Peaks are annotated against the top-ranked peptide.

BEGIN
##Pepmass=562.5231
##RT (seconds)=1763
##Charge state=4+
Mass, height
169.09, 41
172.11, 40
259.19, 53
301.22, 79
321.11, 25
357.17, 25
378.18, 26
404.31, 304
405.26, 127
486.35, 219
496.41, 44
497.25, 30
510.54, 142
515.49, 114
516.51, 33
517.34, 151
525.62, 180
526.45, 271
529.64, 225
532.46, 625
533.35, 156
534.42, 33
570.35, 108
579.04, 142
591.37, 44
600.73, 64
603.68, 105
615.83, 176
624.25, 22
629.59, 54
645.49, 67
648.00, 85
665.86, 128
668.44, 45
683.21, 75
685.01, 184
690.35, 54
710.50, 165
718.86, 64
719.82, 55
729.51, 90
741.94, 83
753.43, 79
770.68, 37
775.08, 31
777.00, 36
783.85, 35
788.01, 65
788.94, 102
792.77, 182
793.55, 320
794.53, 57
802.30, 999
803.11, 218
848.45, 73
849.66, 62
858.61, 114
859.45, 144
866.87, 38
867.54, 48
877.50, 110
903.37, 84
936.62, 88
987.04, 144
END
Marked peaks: 404.31 -> y4+, 532.46 -> y5+, 645.49 -> y6+, 936.62 -> y9+, 665.86 -> y12++, 685.01 -> b12++, 486.35 -> b13+++, 802.30 -> b14++, 858.61 -> b15++, 570.35 -> b5-H2O+
Likeliest peptide: C[Pyro-carbamidomethyl]TTNKLSEKHEGSFIQGAEK
Est. probability: 65%

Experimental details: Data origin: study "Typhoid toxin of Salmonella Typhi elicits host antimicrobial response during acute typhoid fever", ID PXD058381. Material from Homo sapiens was analysed. The sample was digested using trypsin. The fragmentation method was CID, and the measurements were made on LTQ Orbitrap Elite. Fragment m/z values are accurate only to about 0.5.